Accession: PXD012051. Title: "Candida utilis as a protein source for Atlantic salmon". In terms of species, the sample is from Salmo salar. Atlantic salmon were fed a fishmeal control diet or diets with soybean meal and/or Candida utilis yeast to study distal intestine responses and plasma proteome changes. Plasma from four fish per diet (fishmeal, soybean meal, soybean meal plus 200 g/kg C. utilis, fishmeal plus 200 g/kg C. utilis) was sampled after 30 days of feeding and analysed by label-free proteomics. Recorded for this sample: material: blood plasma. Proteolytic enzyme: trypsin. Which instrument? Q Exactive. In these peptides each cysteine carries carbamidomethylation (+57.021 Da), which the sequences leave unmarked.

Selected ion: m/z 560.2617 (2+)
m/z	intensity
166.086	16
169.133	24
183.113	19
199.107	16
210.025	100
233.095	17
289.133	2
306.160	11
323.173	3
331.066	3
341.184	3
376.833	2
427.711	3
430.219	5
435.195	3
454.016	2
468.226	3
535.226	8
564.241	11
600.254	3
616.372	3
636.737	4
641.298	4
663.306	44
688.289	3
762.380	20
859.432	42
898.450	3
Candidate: MEPVVEEMR
ID confidence: near certain, 99%
Elemental formula: C46H78N12O16S2; Explained intensity: 41%; Bond coverage: 6 of 8; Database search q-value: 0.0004; Organism: Salmo salar; Neutral mass: 1118.509 Da; Order not fixed by the main ion series: M1-E2, M8-R9
Fragment matches: 306.160 is y2, 435.195 is y3, 564.241 is y4, 663.306 is y5, 762.380 is y6, 859.432 is y7, 430.219 is y7(2+), 289.133 is y2-17, 233.095 is a2